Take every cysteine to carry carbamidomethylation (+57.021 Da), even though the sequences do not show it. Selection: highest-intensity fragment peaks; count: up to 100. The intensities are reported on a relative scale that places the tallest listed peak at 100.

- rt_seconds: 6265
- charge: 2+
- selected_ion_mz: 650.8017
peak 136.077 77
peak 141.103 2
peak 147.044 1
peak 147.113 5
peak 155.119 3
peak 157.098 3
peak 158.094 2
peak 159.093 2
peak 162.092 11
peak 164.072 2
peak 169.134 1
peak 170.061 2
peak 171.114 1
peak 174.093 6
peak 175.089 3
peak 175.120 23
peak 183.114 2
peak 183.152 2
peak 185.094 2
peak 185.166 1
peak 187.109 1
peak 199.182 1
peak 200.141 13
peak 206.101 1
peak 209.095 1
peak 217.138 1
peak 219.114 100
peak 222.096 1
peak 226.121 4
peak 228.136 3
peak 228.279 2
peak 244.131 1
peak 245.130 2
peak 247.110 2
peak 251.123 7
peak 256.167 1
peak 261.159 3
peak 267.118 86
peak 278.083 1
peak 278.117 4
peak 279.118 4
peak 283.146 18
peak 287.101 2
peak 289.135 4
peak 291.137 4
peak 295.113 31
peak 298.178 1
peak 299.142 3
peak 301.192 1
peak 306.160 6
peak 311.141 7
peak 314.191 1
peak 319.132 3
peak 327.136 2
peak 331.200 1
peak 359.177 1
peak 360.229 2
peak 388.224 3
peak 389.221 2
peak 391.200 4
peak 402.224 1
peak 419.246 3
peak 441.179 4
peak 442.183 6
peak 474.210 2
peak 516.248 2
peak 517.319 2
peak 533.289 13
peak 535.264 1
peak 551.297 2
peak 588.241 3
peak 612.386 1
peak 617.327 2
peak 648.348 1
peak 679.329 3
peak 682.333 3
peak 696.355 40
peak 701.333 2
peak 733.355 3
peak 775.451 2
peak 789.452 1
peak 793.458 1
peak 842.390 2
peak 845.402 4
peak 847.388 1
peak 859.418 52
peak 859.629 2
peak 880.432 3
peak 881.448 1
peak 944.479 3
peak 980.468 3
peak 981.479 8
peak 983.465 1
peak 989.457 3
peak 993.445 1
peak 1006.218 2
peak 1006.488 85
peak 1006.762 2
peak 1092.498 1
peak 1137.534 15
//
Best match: YMFYYNLMR
Probability correct: 99%
Precursor error: +8.3 ppm | Matched intensity: 67% | Bonds covered: 8 of 8 | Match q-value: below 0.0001 | Protein: Short-chain dehydrogenase/reductase (BmSDR1, D4Q9I1) | Residues: 276-284 | Order not fixed by the main ion series: none
Peak assignments: a2 = 267.118, y7 = 1006.488, imm(Y) = 136.077, y6 = 859.418, y5 = 696.355, b2 = 295.113, y1 = 175.120, int FY-CO = 283.146, y8 = 1137.534, int NL-CO = 200.141, y4 = 533.289, int MF-CO = 251.123, int FY = 311.141, b3 = 442.183, y2 = 306.160, int MF = 279.118, int YN = 278.117, y2-NH3 = 289.135, int YNL = 391.200, int YYN = 441.179, y3 = 419.246, y5-NH3 = 679.329, int NL = 228.136, y7-NH3 = 989.457, int YY-CO = 299.142, y6-NH3 = 842.390, int YY = 327.136, y1-NH3 = 158.094, y3-NH3 = 402.224, int NLM = 359.177

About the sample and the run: The sample was taken from Bombyx mori. Proteins were proteolysed with trypsin. The measurements used Orbitrap Exploris 480 as the mass spectrometer and HCD for fragmentation.